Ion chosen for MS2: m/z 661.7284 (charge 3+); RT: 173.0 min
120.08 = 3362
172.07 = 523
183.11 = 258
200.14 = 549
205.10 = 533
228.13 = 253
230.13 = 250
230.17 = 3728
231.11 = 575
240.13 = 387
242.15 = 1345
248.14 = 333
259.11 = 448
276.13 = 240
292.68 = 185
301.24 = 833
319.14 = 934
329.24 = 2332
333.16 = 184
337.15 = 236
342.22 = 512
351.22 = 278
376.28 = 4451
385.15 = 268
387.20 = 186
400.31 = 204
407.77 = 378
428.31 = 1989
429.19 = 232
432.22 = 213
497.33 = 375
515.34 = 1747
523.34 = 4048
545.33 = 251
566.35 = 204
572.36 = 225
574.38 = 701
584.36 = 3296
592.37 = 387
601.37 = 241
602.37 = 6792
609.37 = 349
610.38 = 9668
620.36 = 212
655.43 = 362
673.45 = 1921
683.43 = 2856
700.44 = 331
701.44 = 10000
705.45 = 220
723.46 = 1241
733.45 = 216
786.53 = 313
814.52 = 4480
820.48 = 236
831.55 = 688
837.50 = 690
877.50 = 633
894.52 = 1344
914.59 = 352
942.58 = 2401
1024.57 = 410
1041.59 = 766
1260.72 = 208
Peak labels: 701.44 b(5); 610.38 y(3); 602.37 b(4); 814.52 b(6); 376.28 y(1); 523.34 y(2); 230.17 cleaved tag; 120.08 Imm-F; 584.36 b(4)-H2O; 683.43 b(5)-H2O; 942.58 b(7); 329.24 b(1); 428.31 b(2); 673.45 a(5); 515.34 b(3); 242.15 int(LQ); 894.52 y(6); 723.46 y(4); 319.14 int(FGN); 301.24 a(1); 1041.59 y(7); 574.38 a(4); 837.50 y(5); 877.50 y(6)-NH3; 200.14 int(NI-CO); 205.10 int(FG); 172.07 int(GN); 1024.57 y(7)-NH3; 592.37 y(3)-H2O; 497.33 b(3)-H2O; 914.59 a(7); 248.14 int(QF-CO); 786.53 a(6); 228.13 int(NI); 276.13 int(QF); 820.48 y(5)-NH3; 705.45 y(4)-H2O; 432.22 int(FGNI); 1260.72 b(10); 400.31 a(2); 333.16 int(QFG)
ID: [TMT6plex]-VVSSVLQFGNISFK[TMT6plex]
Chance of being right: 99%
Molecular formula: C87[13C]8H153N19[15N]2O24
Monoisotopic mass: 1982.1606 Da
Mass error: +1.4 ppm
Intensity explained: 91%
Bonds covered: 13 of 13
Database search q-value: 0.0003
Taxon: Homo sapiens

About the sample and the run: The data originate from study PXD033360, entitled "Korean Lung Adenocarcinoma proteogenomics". Sample origin: Homo sapiens. The protease used was trypsin. How were the spectra acquired? On Q Exactive, using HCD.